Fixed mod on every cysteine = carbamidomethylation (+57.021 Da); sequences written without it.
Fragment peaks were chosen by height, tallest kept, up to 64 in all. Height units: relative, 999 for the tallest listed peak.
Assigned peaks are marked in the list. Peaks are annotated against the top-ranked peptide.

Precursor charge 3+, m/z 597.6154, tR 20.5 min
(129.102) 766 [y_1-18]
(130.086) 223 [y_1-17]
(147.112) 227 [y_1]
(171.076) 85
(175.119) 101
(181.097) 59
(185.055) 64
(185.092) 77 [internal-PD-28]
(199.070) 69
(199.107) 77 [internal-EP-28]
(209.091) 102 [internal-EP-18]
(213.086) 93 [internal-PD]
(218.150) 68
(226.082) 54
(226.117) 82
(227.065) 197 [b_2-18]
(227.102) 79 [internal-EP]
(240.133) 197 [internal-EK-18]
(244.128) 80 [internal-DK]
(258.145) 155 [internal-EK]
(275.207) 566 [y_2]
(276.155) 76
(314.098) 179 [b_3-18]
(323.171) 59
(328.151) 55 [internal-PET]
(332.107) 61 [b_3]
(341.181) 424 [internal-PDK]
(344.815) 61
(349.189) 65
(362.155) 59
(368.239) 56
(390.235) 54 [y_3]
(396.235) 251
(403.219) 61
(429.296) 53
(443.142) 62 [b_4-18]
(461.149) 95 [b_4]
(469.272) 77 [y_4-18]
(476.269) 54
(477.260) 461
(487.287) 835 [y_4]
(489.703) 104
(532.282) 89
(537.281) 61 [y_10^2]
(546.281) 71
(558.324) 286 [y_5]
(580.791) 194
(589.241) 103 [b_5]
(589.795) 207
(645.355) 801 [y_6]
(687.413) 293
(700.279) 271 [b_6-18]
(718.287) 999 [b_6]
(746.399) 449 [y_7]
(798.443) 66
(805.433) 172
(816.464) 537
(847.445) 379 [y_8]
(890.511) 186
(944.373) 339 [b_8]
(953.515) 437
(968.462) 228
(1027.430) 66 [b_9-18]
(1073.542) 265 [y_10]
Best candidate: (ac)-SDSEKEPETTSAPDKK [confident]
Modified residues: acetylation on the N-terminus; Theoretical neutral mass: 1789.8218 Da; Precursor error: +1.5 ppm; Share of listed intensity explained: 66%; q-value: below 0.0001; Precursor neutral mass: 1789.824 Da; Stretches of unproven order: S1-S3, P7-E8

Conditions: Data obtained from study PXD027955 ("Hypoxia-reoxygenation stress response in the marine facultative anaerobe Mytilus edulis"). The sample under study is from Mytilus edulis. Sample conditions: material: digestive gland mitochondria; extract: phosphoprotein enrichment; treatment: hypoxia-reoxygenation (10 min anoxia, 15 min reoxygenation). Proteins were subjected to digestion with trypsin. Instrument used: Q Exactive.